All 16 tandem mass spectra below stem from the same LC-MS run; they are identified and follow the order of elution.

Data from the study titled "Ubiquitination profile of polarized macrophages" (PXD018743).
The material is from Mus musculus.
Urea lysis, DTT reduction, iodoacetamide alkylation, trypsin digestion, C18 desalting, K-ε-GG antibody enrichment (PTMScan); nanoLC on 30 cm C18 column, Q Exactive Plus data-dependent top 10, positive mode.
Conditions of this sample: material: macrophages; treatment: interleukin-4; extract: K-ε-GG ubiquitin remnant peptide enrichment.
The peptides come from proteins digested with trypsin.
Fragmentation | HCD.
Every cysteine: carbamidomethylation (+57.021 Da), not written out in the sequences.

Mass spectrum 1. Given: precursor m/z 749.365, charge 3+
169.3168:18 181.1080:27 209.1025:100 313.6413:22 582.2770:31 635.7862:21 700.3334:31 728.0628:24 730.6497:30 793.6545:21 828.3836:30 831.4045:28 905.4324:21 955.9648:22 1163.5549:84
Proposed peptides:
1) HAQTFGAK(gg)QPTHQGGPAQDR | highly likely
Fragment matches:
ion	m/z
a2	181.1080
b2	209.1025
y11++	582.2770
y7	700.3334
y8	828.3836
y15++	831.4045
y11	1163.5549

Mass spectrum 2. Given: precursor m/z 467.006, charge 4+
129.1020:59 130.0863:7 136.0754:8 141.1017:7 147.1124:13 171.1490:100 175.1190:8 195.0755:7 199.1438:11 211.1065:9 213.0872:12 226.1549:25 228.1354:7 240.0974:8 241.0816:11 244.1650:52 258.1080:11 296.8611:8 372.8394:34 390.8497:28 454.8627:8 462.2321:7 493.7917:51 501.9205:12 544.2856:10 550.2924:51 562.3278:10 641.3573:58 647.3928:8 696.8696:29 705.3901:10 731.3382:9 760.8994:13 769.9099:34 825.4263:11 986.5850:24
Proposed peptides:
1) VVQEQGTHPK(gg)FQKPK | highly likely
2) VVQEQGTHPKFQK(gg)PK | less likely
Fragment matches (best match):
ion	m/z
y1-H2O	129.1020
y1-NH3	130.0863
y1	147.1124
a2	171.1490
b2	199.1438
y2-H2O	226.1549
internal VQ	228.1354
internal QE-H2O	240.0974
y2	244.1650
internal QE	258.1080
y7++	493.7917
y8++	562.3278
y10++	641.3573
y5	647.3928
y11-NH3++	696.8696
y11++	705.3901
y12-H2O++	760.8994
y12++	769.9099
y13-NH3++	825.4263
y7	986.5850

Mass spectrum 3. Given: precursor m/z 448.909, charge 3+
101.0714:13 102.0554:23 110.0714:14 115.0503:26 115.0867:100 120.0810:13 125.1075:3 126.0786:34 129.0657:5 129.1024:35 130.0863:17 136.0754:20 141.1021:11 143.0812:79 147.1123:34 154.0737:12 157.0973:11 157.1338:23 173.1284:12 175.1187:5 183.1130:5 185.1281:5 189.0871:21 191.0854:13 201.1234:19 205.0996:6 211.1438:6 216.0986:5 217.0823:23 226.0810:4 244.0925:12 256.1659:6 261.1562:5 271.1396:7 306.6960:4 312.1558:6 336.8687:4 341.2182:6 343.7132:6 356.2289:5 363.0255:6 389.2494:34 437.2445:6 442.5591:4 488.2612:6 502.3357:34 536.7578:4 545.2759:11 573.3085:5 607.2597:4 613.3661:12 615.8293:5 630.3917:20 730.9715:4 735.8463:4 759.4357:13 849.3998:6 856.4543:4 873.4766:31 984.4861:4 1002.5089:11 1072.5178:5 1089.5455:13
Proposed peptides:
1) AALSENEQLK(gg)K | almost certain
Fragment matches:
ion	m/z
imm. Q	101.0714
imm. E	102.0554
a2	115.0867
y1-H2O	129.1024
y1-NH3	130.0863
b2	143.0812
y1	147.1123
internal AL-CO	157.1338
internal LS-CO	173.1284
internal LS-H2O	183.1130
internal AL	185.1281
internal SE-CO	189.0871
internal LS	201.1234
internal EN-CO	216.0986
internal SE	217.0823
internal EN-H2O	226.0810
internal EN	244.0925
b3	256.1659
internal LK(gg)	356.2289
y2	389.2494
y6++	437.2445
y3	502.3357
y8-NH3++	536.7578
y8++	545.2759
y4-NH3	613.3661
y4	630.3917
y5	759.4357
y6-NH3	856.4543
y6	873.4766
y7	1002.5089
y8-NH3	1072.5178
y8	1089.5455

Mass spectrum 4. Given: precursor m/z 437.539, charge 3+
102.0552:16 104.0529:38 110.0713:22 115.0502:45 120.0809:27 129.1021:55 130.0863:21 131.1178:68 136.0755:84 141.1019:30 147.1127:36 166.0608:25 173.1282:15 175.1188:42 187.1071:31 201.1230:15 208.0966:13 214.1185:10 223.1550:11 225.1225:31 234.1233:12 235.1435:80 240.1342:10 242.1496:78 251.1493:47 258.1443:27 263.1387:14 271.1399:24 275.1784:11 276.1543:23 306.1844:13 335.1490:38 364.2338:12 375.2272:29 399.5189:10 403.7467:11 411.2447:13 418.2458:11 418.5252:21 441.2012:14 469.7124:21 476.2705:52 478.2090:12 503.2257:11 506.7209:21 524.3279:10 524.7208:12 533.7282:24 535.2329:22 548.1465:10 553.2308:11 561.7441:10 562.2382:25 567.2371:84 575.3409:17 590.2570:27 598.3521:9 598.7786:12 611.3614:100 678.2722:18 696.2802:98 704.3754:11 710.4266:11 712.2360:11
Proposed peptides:
1) LQMK(gg)EMTCR | almost certain
Fragment matches:
ion	m/z
imm. E	102.0552
imm. M	104.0529
y1	175.1188
b2-NH3	225.1225
b2	242.1496
y2	335.1490
y6++	469.7124
internal MK(gg)E	503.2257
y7++	535.2329
y4	567.2371
y8-H2O++	590.2570
y5-H2O	678.2722
y5	696.2802

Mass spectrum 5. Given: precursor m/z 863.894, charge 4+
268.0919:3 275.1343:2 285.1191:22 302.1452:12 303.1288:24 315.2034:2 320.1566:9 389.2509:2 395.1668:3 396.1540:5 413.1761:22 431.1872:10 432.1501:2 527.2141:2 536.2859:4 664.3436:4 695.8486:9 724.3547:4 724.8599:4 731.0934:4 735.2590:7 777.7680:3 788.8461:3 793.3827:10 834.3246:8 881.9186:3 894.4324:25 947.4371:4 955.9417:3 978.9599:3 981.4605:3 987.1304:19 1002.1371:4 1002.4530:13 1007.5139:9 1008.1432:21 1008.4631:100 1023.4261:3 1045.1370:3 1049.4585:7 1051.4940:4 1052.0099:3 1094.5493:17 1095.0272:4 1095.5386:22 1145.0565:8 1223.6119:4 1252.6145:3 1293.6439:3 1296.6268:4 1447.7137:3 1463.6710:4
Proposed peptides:
1) SNTQPSSCSSEVSKPDGAGEGPAQSLTEQM(ox)K(gg)K | almost certain
Fragment matches:
ion	m/z
a3	275.1343
b3-H2O	285.1191
b3	303.1288
internal VSK	315.2034
y2	389.2509
b4-H2O	413.1761
b4	431.1872
internal PSSC	432.1501
y3	536.2859
y4	664.3436
y11++	695.8486
y12++	724.3547
y12++ 13C	724.8599
b15++	788.8461
y5	793.3827
y6	894.4324
y18-NH3++	978.9599
y7	1007.5139
b21-NH3++	1023.4261
y8	1094.5493
y20++	1095.0272
y10	1293.6439
y12	1447.7137

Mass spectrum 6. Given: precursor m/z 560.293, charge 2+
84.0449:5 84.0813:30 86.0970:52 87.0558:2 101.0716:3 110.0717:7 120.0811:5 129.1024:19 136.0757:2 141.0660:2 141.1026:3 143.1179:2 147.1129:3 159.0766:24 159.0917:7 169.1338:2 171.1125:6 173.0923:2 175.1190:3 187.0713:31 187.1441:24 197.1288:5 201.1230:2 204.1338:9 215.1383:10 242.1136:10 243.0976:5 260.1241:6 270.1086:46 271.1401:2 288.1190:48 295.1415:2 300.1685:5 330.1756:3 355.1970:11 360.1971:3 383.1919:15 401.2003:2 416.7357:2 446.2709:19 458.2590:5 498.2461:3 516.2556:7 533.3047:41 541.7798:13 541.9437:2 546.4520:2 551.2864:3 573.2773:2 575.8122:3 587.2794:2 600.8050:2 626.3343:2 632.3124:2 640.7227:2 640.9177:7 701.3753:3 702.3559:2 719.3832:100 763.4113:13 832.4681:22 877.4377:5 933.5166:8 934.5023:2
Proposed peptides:
1) DATIWSK(gg)GK | almost certain
Fragment matches:
ion	m/z
imm. K-NH3	84.0813
imm. L/I	86.0970
y1-H2O	129.1024
y1	147.1129
a2	159.0766
imm. W	159.0917
internal AT	173.0923
b2	187.0713
internal TI-CO	187.1441
internal TI-H2O	197.1288
y2	204.1338
internal TI	215.1383
a3	260.1241
b3-H2O	270.1086
b3	288.1190
internal IW	300.1685
internal SK(gg)	330.1756
y5++	360.1971
b4-H2O	383.1919
b4	401.2003
y6++	416.7357
y3	446.2709
y7-H2O++	458.2590
internal WSK(gg)-H2O	498.2461
internal WSK(gg)	516.2556
y4	533.3047
precursor-H2O++	551.2864
internal WSK(gg)G	573.2773
b5	587.2794
y5-H2O	701.3753
y5-NH3	702.3559
y5	719.3832
y6	832.4681
y7	933.5166

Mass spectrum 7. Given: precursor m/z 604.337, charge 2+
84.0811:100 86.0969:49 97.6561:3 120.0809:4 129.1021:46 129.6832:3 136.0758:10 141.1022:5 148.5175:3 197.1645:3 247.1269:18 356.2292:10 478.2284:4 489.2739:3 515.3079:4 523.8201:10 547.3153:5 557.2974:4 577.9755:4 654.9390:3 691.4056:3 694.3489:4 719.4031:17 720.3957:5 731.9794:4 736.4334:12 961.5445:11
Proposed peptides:
1) KIYTNVK(gg)ID | highly likely
Fragment matches:
ion	m/z
imm. K-NH3	84.0811
imm. L/I	86.0969
imm. Y	136.0758
y2	247.1269
internal YTNV	478.2284
y3	489.2739
b6	719.4031
b7	961.5445

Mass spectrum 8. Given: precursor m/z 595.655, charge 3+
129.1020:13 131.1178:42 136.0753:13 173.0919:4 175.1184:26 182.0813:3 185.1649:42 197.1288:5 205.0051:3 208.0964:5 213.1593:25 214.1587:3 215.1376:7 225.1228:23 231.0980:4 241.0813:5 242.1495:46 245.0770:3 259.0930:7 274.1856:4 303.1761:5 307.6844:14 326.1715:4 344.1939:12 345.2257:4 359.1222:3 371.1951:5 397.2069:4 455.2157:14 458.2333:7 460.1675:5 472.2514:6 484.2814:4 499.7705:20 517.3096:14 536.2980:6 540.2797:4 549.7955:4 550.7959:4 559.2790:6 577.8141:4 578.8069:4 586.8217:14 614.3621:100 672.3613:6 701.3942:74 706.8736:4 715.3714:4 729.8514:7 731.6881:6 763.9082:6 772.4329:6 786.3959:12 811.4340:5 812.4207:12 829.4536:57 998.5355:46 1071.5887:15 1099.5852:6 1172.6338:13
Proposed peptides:
1) LQEEITK(gg)QSPTLQR | almost certain
Fragment matches:
ion	m/z
y1	175.1184
internal IT-H2O	197.1288
internal IT	215.1376
b2-NH3	225.1228
internal EE-CO	231.0980
internal EE-H2O	241.0813
b2	242.1495
internal EE	259.0930
y2	303.1761
y5++	307.6844
internal TK(gg)	344.1939
b3	371.1951
internal K(gg)QS	458.2333
internal TK(gg)Q	472.2514
y4	517.3096
y8++	536.2980
internal TK(gg)QS	559.2790
y9-H2O++	577.8141
y9++	586.8217
y5	614.3621
y6	701.3942
y7-H2O	811.4340
y7-NH3	812.4207
y7	829.4536
y8	1071.5887
y9	1172.6338

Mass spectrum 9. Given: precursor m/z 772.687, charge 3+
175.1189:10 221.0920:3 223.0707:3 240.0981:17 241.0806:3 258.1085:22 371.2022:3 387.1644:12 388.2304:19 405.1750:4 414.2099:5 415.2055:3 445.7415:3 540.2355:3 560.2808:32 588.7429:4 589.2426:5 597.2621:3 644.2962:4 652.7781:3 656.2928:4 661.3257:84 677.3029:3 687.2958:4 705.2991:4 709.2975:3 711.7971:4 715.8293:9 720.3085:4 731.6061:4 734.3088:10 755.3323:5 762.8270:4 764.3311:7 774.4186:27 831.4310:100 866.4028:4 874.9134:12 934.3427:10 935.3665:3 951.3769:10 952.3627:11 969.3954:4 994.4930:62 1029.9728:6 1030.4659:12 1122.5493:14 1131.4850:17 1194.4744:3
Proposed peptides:
1) EQFYHSCK(gg)QYGITGDNVR | almost certain
Fragment matches:
ion	m/z
y1	175.1189
internal YG	221.0920
b2-H2O	240.0981
b2-NH3	241.0806
b2	258.1085
y3-NH3	371.2022
b3-H2O	387.1644
y3	388.2304
b3	405.1750
y5	560.2808
b8-H2O++	588.7429
b8-NH3++	589.2426
y6-NH3	644.2962
b9-H2O++	652.7781
y6	661.3257
a5	677.3029
b5-H2O	687.2958
b5	705.2991
b10-H2O++	734.3088
b11-H2O++	762.8270
y7	774.4186
y8	831.4310
y14-NH3++	866.4028
y14++	874.9134
b7-H2O	934.3427
b7	952.3627
y9	994.4930
y16++	1029.9728
y16++ 13C	1030.4659
y10	1122.5493

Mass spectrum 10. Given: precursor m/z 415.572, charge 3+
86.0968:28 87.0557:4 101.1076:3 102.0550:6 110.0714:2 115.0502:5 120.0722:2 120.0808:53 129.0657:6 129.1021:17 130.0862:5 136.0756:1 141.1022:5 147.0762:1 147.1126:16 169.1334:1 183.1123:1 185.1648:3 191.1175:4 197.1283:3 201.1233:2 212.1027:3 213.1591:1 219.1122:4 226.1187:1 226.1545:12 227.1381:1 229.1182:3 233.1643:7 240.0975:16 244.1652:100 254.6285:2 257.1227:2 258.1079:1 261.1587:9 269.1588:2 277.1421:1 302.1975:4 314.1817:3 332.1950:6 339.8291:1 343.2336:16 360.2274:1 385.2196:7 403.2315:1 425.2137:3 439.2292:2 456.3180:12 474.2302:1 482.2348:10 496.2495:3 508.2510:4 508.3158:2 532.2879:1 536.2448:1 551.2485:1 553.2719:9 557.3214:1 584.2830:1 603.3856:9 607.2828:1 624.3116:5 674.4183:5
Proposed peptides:
1) EQK(gg)AAFLVPK | almost certain
Fragment matches:
ion	m/z
imm. L/I	86.0968
imm. K	101.1076
a1	102.0550
imm. F	120.0808
y1-H2O	129.1021
y1-NH3	130.0862
y1	147.1126
internal VP-CO	169.1334
internal LV-CO	185.1648
internal AF-CO	191.1175
internal VP	197.1283
internal LV	213.1591
internal AF	219.1122
y2-H2O	226.1545
y2-NH3	227.1381
internal FL-CO	233.1643
b2-H2O	240.0975
y2	244.1652
b2	258.1079
internal FL	261.1587
b4-H2O++	277.1421
y5++	302.1975
internal K(gg)A	314.1817
internal AFL	332.1950
y3	343.2336
internal FLV	360.2274
internal K(gg)AA	385.2196
internal AAFL	403.2315
y4	456.3180
b3-H2O	482.2348
internal K(gg)AAF	532.2879
b4-H2O	553.2719
y5	603.3856
b5-H2O	624.3116
y6	674.4183

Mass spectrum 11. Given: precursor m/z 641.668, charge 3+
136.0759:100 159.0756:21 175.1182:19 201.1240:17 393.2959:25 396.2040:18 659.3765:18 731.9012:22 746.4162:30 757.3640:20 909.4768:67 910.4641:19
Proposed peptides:
1) SAVTGGK(gg)EAVYSGVQSLR | highly likely
Fragment matches:
ion	m/z
imm. Y	136.0759
b2	159.0756
y1	175.1182
internal VT	201.1240
y6	659.3765
y7	746.4162
y8	909.4768

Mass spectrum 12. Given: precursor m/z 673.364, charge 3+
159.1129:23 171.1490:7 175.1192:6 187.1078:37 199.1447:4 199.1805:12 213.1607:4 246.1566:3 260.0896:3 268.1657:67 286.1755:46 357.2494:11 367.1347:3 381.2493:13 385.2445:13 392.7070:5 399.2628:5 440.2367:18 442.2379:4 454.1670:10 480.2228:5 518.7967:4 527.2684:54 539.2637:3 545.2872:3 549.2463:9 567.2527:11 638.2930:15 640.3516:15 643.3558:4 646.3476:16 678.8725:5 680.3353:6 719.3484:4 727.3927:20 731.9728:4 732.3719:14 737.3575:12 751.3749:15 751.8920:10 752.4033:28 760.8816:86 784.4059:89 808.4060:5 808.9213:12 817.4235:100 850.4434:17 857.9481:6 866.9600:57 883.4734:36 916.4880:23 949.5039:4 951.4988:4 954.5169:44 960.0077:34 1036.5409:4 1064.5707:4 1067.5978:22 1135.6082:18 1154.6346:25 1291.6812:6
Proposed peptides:
1) VSVVLGGDHSLAVGSISGHAR | almost certain
Fragment matches:
ion	m/z
a2	159.1129
internal VV-CO	171.1490
y1	175.1192
b2	187.1078
internal VV	199.1447
internal VL	213.1607
y2	246.1566
b3-H2O	268.1657
b3	286.1755
a4	357.2494
internal GGDH	367.1347
b4	385.2445
y8++	392.7070
internal SVVL	399.2628
y4	440.2367
y9++	442.2379
y5	527.2684
y6	640.3516
b14++	646.3476
b8	727.3927
y15++	732.3719
y16++	760.8816
y8	784.4059
y17++	817.4235
y18-H2O++	857.9481
y18++	866.9600
y9	883.4734
y19++	916.4880
b10	951.4988
y10	954.5169
y20++	960.0077
b11	1064.5707
y11	1067.5978
b12	1135.6082
y12	1154.6346

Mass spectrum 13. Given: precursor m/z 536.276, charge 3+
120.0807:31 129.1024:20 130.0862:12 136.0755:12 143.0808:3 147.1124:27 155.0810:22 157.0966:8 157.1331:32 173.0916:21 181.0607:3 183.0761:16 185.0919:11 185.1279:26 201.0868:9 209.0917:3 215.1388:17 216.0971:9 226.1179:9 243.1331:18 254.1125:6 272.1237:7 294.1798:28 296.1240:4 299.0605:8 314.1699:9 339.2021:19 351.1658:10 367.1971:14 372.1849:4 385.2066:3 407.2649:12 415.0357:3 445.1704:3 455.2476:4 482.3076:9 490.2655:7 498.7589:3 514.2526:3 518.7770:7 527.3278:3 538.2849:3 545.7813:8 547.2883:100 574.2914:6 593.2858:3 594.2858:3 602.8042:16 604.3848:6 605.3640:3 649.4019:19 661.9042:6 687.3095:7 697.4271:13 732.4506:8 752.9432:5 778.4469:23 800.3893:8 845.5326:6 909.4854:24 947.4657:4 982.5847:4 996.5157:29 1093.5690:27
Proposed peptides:
1) EAALEPSMEK(gg)IFK | almost certain
Fragment matches:
ion	m/z
imm. F	120.0807
y1-H2O	129.1024
y1-NH3	130.0862
internal AA	143.0808
y1	147.1124
internal PS-CO	157.0966
internal AL-CO	157.1331
a2	173.0916
b2-H2O	183.0761
internal PS	185.0919
internal AL	185.1279
b2	201.0868
internal LE-CO	215.1388
internal LE	243.1331
b3-H2O	254.1125
b3	272.1237
y2	294.1798
internal ALE	314.1699
b4-H2O	367.1971
internal EK(gg)	372.1849
b4	385.2066
y3	407.2649
y6++	455.2476
y7++	498.7589
b5	514.2526
y8-H2O++	538.2849
y8++	547.2883
b6-H2O	593.2858
y9-H2O++	602.8042
y4	649.4019
internal PSMEK(gg)	687.3095
y5	778.4469
y6	909.4854
y7	996.5157
y8	1093.5690

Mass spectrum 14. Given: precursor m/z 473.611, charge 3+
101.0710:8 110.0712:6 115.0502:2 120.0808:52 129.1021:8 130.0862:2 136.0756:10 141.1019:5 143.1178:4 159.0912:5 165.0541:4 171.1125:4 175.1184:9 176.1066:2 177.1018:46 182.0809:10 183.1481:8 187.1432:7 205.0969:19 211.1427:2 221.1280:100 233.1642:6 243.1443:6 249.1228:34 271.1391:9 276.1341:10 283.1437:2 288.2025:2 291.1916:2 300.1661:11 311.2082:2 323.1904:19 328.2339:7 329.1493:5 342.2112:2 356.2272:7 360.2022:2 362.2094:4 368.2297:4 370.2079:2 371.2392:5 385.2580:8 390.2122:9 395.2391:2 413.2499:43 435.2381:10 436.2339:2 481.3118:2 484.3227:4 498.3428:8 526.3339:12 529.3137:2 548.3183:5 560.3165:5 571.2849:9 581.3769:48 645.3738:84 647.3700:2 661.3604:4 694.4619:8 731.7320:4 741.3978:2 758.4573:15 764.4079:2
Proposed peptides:
1) TFIGK(gg)IPIM(ox)LR | almost certain
Fragment matches:
ion	m/z
imm. F	120.0808
internal IG-CO	143.1178
internal IG	171.1125
y1	175.1184
internal IP-CO	183.1481
internal IP	211.1427
a2	221.1280
b2	249.1228
y2	288.2025
y5-CH4SO++	291.1916
internal GK(gg)	300.1661
y5++	323.1904
internal K(gg)I-CO	328.2339
internal K(gg)I	356.2272
b3	362.2094
y3-CH4SO	371.2392
internal IGK(gg)	413.2499
y3	435.2381
y4-CH4SO	484.3227
internal IGK(gg)I	526.3339
y8++	529.3137
y4	548.3183
internal FIGK(gg)	560.3165
y5-CH4SO	581.3769
y5	645.3738
b5	661.3604
y6-CH4SO	694.4619
y6	758.4573

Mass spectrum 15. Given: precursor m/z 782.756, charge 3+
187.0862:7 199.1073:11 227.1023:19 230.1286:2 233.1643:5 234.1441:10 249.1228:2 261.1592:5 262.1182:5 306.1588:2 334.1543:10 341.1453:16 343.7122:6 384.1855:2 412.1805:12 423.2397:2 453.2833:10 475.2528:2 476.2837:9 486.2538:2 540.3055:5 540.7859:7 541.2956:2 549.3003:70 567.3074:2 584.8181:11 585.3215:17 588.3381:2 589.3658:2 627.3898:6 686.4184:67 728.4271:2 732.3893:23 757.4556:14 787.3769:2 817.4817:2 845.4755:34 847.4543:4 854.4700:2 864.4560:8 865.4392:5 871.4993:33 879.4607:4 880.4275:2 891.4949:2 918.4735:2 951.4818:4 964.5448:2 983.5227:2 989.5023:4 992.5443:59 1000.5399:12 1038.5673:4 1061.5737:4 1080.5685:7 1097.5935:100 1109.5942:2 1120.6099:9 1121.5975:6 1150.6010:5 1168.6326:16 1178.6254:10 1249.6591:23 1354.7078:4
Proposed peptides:
1) KEDLVFIFWAPENAPLK(gg)SK | almost certain
Fragment matches:
ion	m/z
internal PE-CO	199.1073
internal PE	227.1023
y3-NH3++	230.1286
internal FI-CO	233.1643
y2	234.1441
internal FI	261.1592
internal FW-CO	306.1588
internal FW	334.1543
internal PEN	341.1453
y5++	343.7122
internal APEN	412.1805
b7++	423.2397
internal PLK(gg)	453.2833
internal DLVF	475.2528
y3	476.2837
b4	486.2538
y9-NH3++	540.7859
y9++	549.3003
b5-H2O	567.3074
y10++	584.8181
b5	585.3215
y4	589.3658
y5	686.4184
b6	732.3893
y6	757.4556
a7	817.4817
b7	845.4755
y7-NH3	854.4700
y7	871.4993
a8	964.5448
y8-NH3	983.5227
b8	992.5443
y8	1000.5399
y9-NH3	1080.5685
y9	1097.5935
y10	1168.6326
b9	1178.6254
b10	1249.6591
y11	1354.7078

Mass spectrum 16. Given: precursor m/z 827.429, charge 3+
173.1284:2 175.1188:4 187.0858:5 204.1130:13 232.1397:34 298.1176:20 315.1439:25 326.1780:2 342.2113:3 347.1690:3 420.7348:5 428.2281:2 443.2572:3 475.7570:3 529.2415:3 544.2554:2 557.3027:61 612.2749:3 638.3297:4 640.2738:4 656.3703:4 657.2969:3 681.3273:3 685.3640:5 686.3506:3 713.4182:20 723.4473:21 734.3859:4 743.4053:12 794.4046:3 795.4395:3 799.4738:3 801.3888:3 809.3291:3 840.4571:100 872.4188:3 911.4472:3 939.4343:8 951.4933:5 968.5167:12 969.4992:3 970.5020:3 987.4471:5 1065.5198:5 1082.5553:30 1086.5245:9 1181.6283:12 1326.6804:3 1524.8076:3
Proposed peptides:
1) WQLDNWLTK(gg)VNQPSVPLDGR | almost certain
Fragment matches:
ion	m/z
y1	175.1188
y2	232.1397
b2-NH3	298.1176
b2	315.1439
internal K(gg)V	342.2113
y3	347.1690
y8++	420.7348
b3	428.2281
internal TK(gg)V	443.2572
y9-H2O++	475.7570
internal LDNW	529.2415
y5	557.3027
b5-NH3	640.2738
y6	656.3703
b5	657.2969
y7	743.4053
y8	840.4571
b7-NH3	939.4343
y9-NH3	951.4933
y9	968.5167
y10-NH3	1065.5198
y10	1082.5553
y11	1181.6283
y13	1524.8076